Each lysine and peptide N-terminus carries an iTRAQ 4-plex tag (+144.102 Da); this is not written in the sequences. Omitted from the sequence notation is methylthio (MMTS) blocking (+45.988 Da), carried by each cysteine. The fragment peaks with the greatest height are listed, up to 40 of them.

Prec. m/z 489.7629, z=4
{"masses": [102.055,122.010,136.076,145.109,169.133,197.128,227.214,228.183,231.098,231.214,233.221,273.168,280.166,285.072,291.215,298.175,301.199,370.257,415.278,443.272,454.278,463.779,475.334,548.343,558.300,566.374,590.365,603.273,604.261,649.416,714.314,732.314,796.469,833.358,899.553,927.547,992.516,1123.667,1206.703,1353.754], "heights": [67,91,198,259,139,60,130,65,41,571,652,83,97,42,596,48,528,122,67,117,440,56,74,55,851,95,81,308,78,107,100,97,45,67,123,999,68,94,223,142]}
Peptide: QGLDPKPVTECYK
How sure: secure, 99%
Elemental formula: C78[13C]9H142N19[15N]3O24S2 | Calculated monoisotopic mass: 1955.0222 Da | Intensity explained: 68% | Bond coverage: 9 of 12 | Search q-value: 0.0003 | Neutral mass: 1955.022 Da
Assigned peaks: 102.055 imm. E, 136.076 imm. Y, 145.109 intact tag, 169.133 PV-CO internal, 197.128 PV internal, 231.098 TE internal, 273.168 b1, 280.166 PVT-H2O internal, 291.215 y1, 298.175 PVT internal, 370.257 PK internal, 415.278 a3, 443.272 b3, 454.278 y2, 558.300 b4, 566.374 PKPV internal, 603.273 y3, 714.314 y4-H2O, 732.314 y4, 796.469 PKPVTE internal, 833.358 y5, 899.553 a6, 927.547 b6, 1123.667 b8, 1206.703 b9-H2O, 1353.754 b10

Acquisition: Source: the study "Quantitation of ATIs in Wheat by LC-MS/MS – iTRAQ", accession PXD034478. The study's record names Triticum aestivum and Triticum turgidum subsp. durum. Amylase/trypsin inhibitors (ATIs) were silenced in common wheat (Bobwhite, by RNAi) and durum wheat (Svevo, by CRISPR-Cas9 editing), and controls and silenced lines were compared by several LC-MS/MS quantitation approaches. In this iTRAQ dataset each durum or common wheat repetition combined the control cultivar (two channels) and one silenced line (two channels) in a 4-plex, fractionated into 12 high-pH fractions. Recorded for this sample: material: wholemeal flour (grain); extract: total extractable protein (50% 1-propanol, Tris-HCl, DTT), tryptic peptides; itraq mix: control cultivar (114, 116) and ATI-silenced line (115, 117). Enzyme used for proteolysis: trypsin. Run on Q Exactive HF.